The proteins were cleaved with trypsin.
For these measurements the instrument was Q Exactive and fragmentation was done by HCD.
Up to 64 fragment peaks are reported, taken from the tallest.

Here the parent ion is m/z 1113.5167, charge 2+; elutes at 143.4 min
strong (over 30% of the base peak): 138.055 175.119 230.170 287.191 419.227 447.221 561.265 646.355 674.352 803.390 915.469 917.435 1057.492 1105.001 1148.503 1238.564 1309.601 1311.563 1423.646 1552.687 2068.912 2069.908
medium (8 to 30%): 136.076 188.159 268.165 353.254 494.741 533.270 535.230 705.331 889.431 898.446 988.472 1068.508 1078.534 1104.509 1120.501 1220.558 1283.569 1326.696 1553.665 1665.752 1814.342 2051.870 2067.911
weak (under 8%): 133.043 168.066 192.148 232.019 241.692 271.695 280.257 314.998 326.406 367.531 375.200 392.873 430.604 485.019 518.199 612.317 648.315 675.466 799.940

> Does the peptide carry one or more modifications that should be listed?
Yes. Modification entry: a TMT 6/10/11-plex tag on the N-terminus, carbamidomethylation on C2, carbamidomethylation on C8 and carbamidomethylation on C14.

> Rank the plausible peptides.
1. [+229.1629]-GC[+57.0215]NIENAC[+57.0215]YPLGIC[+57.0215]AER: near certain

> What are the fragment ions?
133.043 -> immonium C(cam), 136.076 -> immonium Y, 175.119 -> y1, 230.170 -> cleaved tag, 268.165 -> int PLG, 287.191 -> b1, 375.200 -> y3, 419.227 -> a2, 447.221 -> b2, 518.199 -> y4-NH3, 533.270 -> a3, 535.230 -> y4, 561.265 -> b3, 612.317 -> int PLGIC[+57.0215]A, 646.355 -> a4, 648.315 -> y5, 674.352 -> b4, 705.331 -> y6, 803.390 -> b5, 898.446 -> y8-NH3, 915.469 -> y8, 917.435 -> b6, 988.472 -> b7, 1078.534 -> y9, 1104.509 -> p-H2O++, 1105.001 -> p-NH3++, 1120.501 -> a8, 1148.503 -> b8, 1220.558 -> y10-H2O, 1238.564 -> y10, 1283.569 -> a9, 1309.601 -> y11, 1311.563 -> b9, 1423.646 -> y12, 1552.687 -> y13

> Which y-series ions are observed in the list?
y1, y3, y4, y5, y6, y8, y9, y10, y11, y12 and y13.

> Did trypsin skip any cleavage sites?
Zero missed sites.